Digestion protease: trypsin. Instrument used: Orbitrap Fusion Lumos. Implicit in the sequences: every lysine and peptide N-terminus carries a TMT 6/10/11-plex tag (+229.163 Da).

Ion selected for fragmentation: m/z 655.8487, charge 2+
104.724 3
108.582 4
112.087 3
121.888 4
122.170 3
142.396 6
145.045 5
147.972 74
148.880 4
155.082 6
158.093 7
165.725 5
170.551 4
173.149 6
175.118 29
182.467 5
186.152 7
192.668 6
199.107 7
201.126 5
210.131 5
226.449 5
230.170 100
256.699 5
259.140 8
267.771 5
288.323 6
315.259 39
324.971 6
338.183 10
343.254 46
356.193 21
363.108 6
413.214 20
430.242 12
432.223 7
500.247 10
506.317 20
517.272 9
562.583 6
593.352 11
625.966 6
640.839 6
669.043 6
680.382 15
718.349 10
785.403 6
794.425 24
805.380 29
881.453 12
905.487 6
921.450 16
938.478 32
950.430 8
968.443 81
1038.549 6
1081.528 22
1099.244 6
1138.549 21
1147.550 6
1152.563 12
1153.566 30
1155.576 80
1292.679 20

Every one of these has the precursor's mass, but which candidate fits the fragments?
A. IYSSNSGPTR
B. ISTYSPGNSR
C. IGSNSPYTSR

Answer: A
Matched b and y ion counts: 14 for A, 3 for B and 3 for C.

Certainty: near certain
Peak labels: 230.170 cleaved tag, 968.443 y9, 343.254 b1, 315.259 a1, 938.478 b7, 805.380 y8, 175.118 y1, 794.425 b5, 356.193 y3-NH3, 413.214 y4-NH3, 506.317 b2, 921.450 b7-NH3, 680.382 b4, 881.453 b6, 430.242 y4, 593.352 b3, 500.247 y5-NH3, 718.349 y7, 517.272 y5, 259.140 y5 2+, 950.430 y9-H2O, 158.093 y1-NH3, 199.107 int PT, 155.082 int GP, 112.087 imm. R-NH3